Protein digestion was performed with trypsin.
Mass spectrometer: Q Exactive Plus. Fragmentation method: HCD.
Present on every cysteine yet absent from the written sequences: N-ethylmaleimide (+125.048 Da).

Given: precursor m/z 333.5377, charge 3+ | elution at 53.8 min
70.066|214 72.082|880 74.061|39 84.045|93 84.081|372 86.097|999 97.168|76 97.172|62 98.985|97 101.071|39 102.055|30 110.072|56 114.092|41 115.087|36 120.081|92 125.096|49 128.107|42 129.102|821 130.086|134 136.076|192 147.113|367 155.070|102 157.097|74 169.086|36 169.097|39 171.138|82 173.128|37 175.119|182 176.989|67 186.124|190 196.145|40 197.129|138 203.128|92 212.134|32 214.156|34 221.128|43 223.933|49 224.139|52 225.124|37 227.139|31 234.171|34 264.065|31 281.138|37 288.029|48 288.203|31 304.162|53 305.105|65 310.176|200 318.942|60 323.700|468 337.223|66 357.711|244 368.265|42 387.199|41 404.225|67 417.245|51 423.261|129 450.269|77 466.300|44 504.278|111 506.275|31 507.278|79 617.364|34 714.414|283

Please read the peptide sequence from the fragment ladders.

The 3+ precursor at m/z 333.5377 corresponds to a neutral mass of 997.591 Da.

y-ion ladder, read starting at the C-terminus, from H2O plus a proton (19.018):
y1 175.119: +156.101 = R
y2 304.162: +129.043 = E
y3 417.245: +113.083 = L/I
y4 504.278: +87.033 = S
y5 617.364: +113.086 = L/I
y6 714.414: +97.050 = P
From the last y ion to the intact peptide (MH+): 284.18 = a gap, perhaps K + R

From these steps alone: (284.18 Da)PLSLER. Leu and Ile weigh the same, so both are written L.

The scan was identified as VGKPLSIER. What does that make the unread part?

284.18 = VGK (calculated 284.185)
The peptide's calculated mass is 997.592 Da.

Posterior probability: 0.99
Fragment ions: y1 at 175.119 | y2 at 304.162 | y3 at 417.245 | y4 at 504.278 | y5 at 617.364 | y6 at 714.414 | y6^2+ at 357.711 | y8^2+ at 450.269 | b2 at 157.097 | a2 at 129.102 | int(GK) at 186.124 | imm P at 70.066 | imm V at 72.082 | imm E-18 at 84.045 | imm K-17 at 84.081 | imm L/I at 86.097 | imm E at 102.055